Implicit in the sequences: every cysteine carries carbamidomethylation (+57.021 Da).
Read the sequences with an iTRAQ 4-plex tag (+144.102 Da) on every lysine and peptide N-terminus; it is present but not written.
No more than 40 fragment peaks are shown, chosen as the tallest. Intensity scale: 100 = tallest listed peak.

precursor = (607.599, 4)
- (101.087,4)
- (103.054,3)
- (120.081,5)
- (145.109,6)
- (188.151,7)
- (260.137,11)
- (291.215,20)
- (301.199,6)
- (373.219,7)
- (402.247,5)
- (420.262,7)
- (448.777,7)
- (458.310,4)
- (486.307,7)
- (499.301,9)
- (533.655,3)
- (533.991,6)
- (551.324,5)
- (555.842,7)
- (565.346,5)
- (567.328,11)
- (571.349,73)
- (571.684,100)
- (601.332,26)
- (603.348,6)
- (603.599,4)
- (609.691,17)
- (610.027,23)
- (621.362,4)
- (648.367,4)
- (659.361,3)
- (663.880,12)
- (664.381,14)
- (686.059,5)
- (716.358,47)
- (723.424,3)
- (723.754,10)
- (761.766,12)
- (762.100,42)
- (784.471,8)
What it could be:
- DLLDDLKSELTGKFEK (confident, 99%)
Mods: only the fixed ones; Calculated monoisotopic mass: 2426.3756 Da; Cleavages seen: 13 of 15
Identified fragments:
- (101.087,4) <?>
- (103.054,3) <?>
- (120.081,5) <F immonium>
- (145.109,6) <tag ion>
- (188.151,7) <?>
- (260.137,11) <b1+>
- (291.215,20) <y1+>
- (301.199,6) <?>
- (373.219,7) <b2+>
- (402.247,5) <y2-H2O+>
- (420.262,7) <y2+>
- (448.777,7) <y5++>
- (458.310,4) <a3+>
- (486.307,7) <b3+>
- (499.301,9) <y6++>
- (533.655,3) <y10+++>
- (533.991,6) <y10+++ M+1>
- (551.324,5) <b7++>
- (555.842,7) <y7++>
- (565.346,5) <?>
- (567.328,11) <y3+>
- (571.349,73) <y11+++>
- (571.684,100) <y11+++ M+1>
- (601.332,26) <b4+>
- (603.348,6) <p-NH3++++>
- (603.599,4) <p-NH3++++ M+1>
- (609.691,17) <y12+++>
- (610.027,23) <y12+++ M+1>
- (621.362,4) <?>
- (648.367,4) <?>
- (659.361,3) <b9++>
- (663.880,12) <y9++>
- (664.381,14) <y9++ M+1>
- (686.059,5) <?>
- (716.358,47) <b5+>
- (723.424,3) <y15+++>
- (723.754,10) <?>
- (761.766,12) <?>
- (762.100,42) <?>
- (784.471,8) <?>

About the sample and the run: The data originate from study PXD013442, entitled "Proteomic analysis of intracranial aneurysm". The origin of the sample is Homo sapiens. Experimental condition: material: brain vessel tissue; groups in itraq mix: control and three intracranial aneurysm subgroups (pooled). Proteins were cut into peptides with trypsin. Fragmentation by HCD; spectra measured on LTQ Orbitrap.